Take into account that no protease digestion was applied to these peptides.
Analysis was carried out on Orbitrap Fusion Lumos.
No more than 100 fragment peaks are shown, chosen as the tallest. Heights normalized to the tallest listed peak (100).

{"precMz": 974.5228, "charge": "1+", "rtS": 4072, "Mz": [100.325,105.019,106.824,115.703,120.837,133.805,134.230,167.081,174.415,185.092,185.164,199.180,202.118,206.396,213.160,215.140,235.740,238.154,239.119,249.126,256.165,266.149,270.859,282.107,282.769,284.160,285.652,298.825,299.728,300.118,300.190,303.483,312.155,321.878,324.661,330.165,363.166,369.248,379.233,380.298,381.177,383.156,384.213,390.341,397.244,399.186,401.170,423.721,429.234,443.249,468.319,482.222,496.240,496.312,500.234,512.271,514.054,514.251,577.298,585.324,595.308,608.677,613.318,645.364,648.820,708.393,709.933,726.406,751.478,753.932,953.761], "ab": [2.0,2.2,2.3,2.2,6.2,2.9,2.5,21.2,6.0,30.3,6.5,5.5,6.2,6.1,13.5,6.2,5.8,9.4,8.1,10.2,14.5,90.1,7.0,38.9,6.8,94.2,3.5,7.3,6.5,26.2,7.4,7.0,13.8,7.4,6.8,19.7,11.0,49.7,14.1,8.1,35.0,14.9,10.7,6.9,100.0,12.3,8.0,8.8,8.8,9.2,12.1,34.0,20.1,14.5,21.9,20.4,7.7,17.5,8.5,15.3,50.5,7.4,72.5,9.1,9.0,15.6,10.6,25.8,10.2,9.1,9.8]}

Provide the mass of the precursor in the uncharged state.
The expression (m/z − 1.00728) × 1 evaluates to 973.516 Da.

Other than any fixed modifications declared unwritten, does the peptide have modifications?
Negative.

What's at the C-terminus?
Methionine, written M.

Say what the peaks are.
249.126: y2+ | 645.364: y6+ | 215.140: b2+ | 330.165: b3+ | 514.251: b5+ | 613.318: b6+ | 726.406: b7+ | 496.240: b5-H2O+ | 595.308: b6-H2O+ | 708.393: b7-H2O+ | 585.324: a6+ | 266.149: int PSV-H2O | 282.107: int DPS-H2O | 284.160: int PSV | 300.118: int DPS | 300.190: int SVI | 397.244: int PSVI | 399.186: int DPSV | 496.312: int PSVIV

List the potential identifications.
ITDPSVIVM
Est. probability: 99%
Other contenders: none in contention

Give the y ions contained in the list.
y2 and y6.

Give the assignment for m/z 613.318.
m/z: 613.318 | Ion: b6+ | Description: the first 6 residues (ITDPSV), charge 1+

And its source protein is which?
Oxysterol-binding protein-related protein 8 (OSBPL8, Q9BZF1), residues 143 to 151.

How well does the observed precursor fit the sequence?
Computed m/z 974.5227, giving +0.1 ppm error.